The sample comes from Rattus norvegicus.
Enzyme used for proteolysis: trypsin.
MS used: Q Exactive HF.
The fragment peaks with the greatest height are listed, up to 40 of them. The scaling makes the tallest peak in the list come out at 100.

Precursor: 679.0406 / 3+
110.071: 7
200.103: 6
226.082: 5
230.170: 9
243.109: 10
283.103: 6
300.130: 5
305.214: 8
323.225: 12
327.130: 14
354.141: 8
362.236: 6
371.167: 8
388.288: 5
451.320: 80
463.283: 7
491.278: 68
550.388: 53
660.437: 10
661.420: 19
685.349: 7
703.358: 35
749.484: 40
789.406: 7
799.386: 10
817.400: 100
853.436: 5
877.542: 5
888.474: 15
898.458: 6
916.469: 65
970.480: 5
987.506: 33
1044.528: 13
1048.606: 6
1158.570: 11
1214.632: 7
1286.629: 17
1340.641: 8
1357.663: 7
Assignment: [TMTpro]-GEPN[Deamidated]NVAGNQAQVK[TMTpro]
Est. probability: 0.95
Also possible: none
Elemental formula: C74[13C]14H145N21[15N]4O29 | Monoisotopic mass: 2034.0991 Da | Precursor mass error: +0.4 ppm | Matched intensity: 92% | Bonds covered: 12 of 13 | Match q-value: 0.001 | Residues whose order the peaks leave open: P3-N4
Annotation: y1 at 451.320; y2 at 550.388; y4 at 749.484; y5 at 877.542; y7 at 1048.606; b1 at 362.236; b2 at 491.278; b4 at 703.358; b5 at 817.400; b6 at 916.469; b7 at 987.506; b8 at 1044.528; b9 at 1158.570; b10 at 1286.629; b11 at 1357.663; y3-H2O at 660.437; y3-NH3 at 661.420; b4-H2O at 685.349; b5-H2O at 799.386; b6-H2O at 898.458; b7-NH3 at 970.480; b11-NH3 at 1340.641; a2 at 463.283; a5 at 789.406; a6 at 888.474; QA internal at 200.103; NQ internal at 243.109; GNQ internal at 300.130; PN[Deamidated]N internal at 327.130; AGNQ internal at 371.167; cleaved tag at 305.214